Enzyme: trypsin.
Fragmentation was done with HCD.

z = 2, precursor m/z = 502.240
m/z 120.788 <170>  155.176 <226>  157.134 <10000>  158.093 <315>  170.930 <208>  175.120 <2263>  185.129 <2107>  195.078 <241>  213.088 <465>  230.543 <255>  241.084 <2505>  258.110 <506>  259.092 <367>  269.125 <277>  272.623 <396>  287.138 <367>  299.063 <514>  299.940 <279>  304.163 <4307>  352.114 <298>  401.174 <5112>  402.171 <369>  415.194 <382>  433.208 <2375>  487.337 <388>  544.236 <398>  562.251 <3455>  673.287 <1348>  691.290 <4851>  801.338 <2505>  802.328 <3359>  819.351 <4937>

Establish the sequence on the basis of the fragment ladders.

For the precursor at m/z 502.240 in charge state 2+, the neutral mass is 1002.465 Da.

Here is the y series, read from the C-terminus and starting from water plus a proton (19.018):
y1 175.120: +156.102 = R
y2 304.163: +129.043 = E
y3 433.208: +129.045 = E
y4 562.251: +129.043 = E
y5 691.290: +129.039 = E
y6 819.351: +128.061 = Q
Subtract the last y ion from the whole peptide (MH+): 184.12 = a gap (could be A + L/I, in either order)

So far the sequence reads [184.12]QEEEER, with masses in place of the unread parts.

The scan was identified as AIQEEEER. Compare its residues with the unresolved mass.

184.12 = AI (calculated 184.121)
Total: 1002.462 Da calculated, 1002.465 Da from the precursor.

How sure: near certain, 99%
What each peak is: a2+ (157.134) | y1-NH3+ (158.093) | y1+ (175.120) | b2+ (185.129) | internal EE-H2O (241.084) | internal QE (258.110) | internal EE (259.092) | y4-H2O++ (272.623) | y2-NH3+ (287.138) | y2+ (304.163) | y6-H2O++ (401.174) | y3-H2O+ (415.194) | y3+ (433.208) | y4-H2O+ (544.236) | y4+ (562.251) | y5-H2O+ (673.287) | y5+ (691.290) | y6-H2O+ (801.338) | y6-NH3+ (802.328) | y6+ (819.351)